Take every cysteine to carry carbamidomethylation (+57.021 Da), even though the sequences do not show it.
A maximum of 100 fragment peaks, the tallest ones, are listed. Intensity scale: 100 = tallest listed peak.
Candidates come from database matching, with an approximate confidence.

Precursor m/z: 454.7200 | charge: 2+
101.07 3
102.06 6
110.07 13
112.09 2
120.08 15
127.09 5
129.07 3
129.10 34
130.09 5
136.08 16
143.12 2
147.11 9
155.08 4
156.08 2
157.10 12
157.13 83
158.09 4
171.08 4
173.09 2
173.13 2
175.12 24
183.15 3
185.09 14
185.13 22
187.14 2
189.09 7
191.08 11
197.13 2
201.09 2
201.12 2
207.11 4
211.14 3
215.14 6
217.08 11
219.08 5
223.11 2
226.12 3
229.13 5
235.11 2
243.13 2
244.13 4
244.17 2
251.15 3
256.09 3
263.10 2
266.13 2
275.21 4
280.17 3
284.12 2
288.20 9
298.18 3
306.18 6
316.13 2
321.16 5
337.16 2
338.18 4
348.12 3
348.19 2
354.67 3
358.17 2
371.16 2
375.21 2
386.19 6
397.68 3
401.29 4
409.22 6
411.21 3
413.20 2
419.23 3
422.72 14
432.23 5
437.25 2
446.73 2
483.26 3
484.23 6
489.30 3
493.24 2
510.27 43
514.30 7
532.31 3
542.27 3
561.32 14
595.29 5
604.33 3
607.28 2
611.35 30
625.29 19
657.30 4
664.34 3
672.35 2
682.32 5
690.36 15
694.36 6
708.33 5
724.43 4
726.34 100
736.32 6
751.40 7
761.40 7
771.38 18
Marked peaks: 175.12 is y1, 288.20 is y2, 401.29 is y3, 561.32 is y4, 690.36 is y5, 761.40 is y6, 219.08 is b2, 348.12 is b3, 158.09 is y1-NH3, 672.35 is y5-H2O, 155.08 is b2-CH4SO, 284.12 is b3-CH4SO, 191.08 is a2, 422.72 is precursor-CH4SO++, 102.06 is Imm-E, 112.09 is Imm-R-NH3
Sequences that fit:
1. M[Oxidation]AECLIR, probability 0.90
Modifications: oxidation on M1
Elemental formula: C36H65N11O12S2
Error: -0.1 ppm
Share of listed intensity explained: 16%
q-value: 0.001
Protein's organism: Mus musculus
Residues the ladder does not order: none

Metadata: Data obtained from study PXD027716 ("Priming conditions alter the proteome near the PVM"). Biological source: Mus musculus. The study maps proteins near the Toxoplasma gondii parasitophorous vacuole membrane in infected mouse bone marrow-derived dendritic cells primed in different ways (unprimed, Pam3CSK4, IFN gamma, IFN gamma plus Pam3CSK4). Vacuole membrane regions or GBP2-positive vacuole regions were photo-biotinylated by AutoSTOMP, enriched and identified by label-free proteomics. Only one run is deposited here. Sample details: strain: T. gondii ME49 expressing GFP and luciferase; material: bone marrow-derived dendritic cells; treatment: Toxoplasma gondii infection; time: 2 h post-infection. Cleaved with trypsin. Peptides were fragmented with HCD and the spectra were recorded on Q Exactive HF.